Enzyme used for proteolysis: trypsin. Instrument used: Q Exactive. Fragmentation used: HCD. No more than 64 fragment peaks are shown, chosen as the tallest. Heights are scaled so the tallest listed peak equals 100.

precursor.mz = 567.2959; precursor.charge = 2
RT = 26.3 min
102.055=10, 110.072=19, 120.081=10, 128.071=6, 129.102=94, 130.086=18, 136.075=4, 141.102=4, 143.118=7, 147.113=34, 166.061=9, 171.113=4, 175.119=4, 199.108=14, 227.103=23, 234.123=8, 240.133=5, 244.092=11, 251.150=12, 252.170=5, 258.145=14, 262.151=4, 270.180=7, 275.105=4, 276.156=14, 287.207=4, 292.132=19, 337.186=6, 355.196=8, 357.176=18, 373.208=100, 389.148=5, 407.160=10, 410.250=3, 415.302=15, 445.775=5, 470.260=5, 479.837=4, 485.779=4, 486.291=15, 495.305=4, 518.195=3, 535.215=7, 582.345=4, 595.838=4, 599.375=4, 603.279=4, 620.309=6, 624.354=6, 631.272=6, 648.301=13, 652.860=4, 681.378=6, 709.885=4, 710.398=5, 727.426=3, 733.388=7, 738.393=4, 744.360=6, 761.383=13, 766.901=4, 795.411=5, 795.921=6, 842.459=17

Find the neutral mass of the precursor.
1132.577 Da, where the mass equals 2 times (m/z − 1.00728).

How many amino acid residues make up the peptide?
Number of residues: 9.

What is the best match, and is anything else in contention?
1) M[+31.9898]KDQLLPEK: 0.90

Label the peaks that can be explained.
102.055 E immonium
129.102 y1-H2O
130.086 y1-NH3
147.113 y1
199.108 int PE-CO
227.103 int PE
244.092 int DQ
258.145 y2-H2O
275.105 b2-NH3
276.156 y2
292.132 b2
355.196 y3-H2O
357.176 int DQL
373.208 y3
389.148 b3-H2O
407.160 b3
470.260 int DQLL
485.779 y8^2
486.291 y4
518.195 b4-NH3
535.215 b4
582.345 y5-NH3
599.375 y5
620.309 a5
631.272 b5-NH3
648.301 b5
710.398 y6-NH3
727.426 y6
733.388 a6
744.360 b6-NH3
761.383 b6
842.459 y7

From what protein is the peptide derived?
Zinc finger protein 384 (ZNF384, Q8TF68), residues 32 to 40.

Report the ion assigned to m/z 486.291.
m/z 486.291 is assigned as y4, that is, the last 4 residues (LPEK), charge 1+.

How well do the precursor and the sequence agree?
theoretical_mz=567.2972; error=-2.3 ppm.